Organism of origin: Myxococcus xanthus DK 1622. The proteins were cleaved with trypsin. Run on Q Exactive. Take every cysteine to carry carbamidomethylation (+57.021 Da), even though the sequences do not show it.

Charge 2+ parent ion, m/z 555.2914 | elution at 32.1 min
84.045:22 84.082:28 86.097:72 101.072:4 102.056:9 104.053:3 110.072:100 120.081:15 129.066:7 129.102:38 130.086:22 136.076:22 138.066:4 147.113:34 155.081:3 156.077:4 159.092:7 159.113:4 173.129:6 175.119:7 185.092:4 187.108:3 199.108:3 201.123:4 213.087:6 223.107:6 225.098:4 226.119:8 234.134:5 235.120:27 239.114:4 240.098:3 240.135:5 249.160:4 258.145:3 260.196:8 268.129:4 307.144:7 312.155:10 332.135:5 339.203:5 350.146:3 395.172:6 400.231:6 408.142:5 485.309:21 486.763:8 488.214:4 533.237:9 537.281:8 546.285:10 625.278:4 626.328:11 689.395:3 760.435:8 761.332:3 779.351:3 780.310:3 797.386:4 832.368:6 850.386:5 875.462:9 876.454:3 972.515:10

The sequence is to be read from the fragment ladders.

Taking the precursor at m/z 555.2914 with its charge of 2+, we get a neutral mass of 1108.568 Da.

Here is the y series, read from the C-terminus and starting from water plus a proton (19.018):
y1 147.113: +128.095 = K
y2 260.196: +113.083 = L/I
y? 485.309: +225.113 = perhaps P + Q (order unknown)
y? 689.395: +204.086 = perhaps F + G (order unknown)
y? 760.435: +71.040 = A
y? 875.462: +115.027 = a mass that would fit D
y? 972.515: +97.053 = P
Subtract the last y ion from the whole peptide (MH+): 137.06 = H

b series from the N-terminal end, starting value H+ (1.007):
b2 235.120: +234.113 = perhaps A + Y, or F + S, or H + P (order unknown)
b3 350.146: +115.026 = a mass that would fit D
b? 625.278: +275.132 = perhaps F + Q, or K + M(+15.99) (order unknown)
b? 779.351: +154.073 = perhaps G + P (order unknown)
b? 850.386: +71.035 = A
From the end of the b ladder to the whole peptide (MH+, less water): 241.18 = perhaps K + L/I (order unknown)

So far the sequence reads HP{115.026}A{204.086}{154.073}ALK, with masses in place of the unread parts. Any L could be I.

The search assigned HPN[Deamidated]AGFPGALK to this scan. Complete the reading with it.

115.026 Da is N[Deamidated], whose residues add up to 115.027.
204.086 Da is GF, whose residues add up to 204.090.
154.073 Da is PG, whose residues add up to 154.074.
Its calculated mass is 1108.567 Da, and the precursor gives 1108.568.

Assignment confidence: secure
Fragment assignments: y1 = 147.113, y2 = 260.196, y5 = 485.309, y7 = 689.395, y8 = 760.435, y9 = 875.462, y10 = 972.515, y10²⁺ = 486.763, b2 = 235.120, b3 = 350.146, b6 = 625.278, b8 = 779.351, b9 = 850.386, y1-H2O = 129.102, y1-NH3 = 130.086, b3-H2O = 332.135, b8-H2O = 761.332, b9-H2O = 832.368, precursor-H2O²⁺ = 546.285, int AG-CO = 101.072, int AG = 129.066, int PG = 155.081, int PN[Deamidated]-CO = 185.092, int PN[Deamidated] = 213.087, int PGA = 226.119, int PGAL = 339.203, int PN[Deamidated]AGF = 488.214, imm. K-NH3 = 84.082, imm. L/I = 86.097, imm. H = 110.072, imm. F = 120.081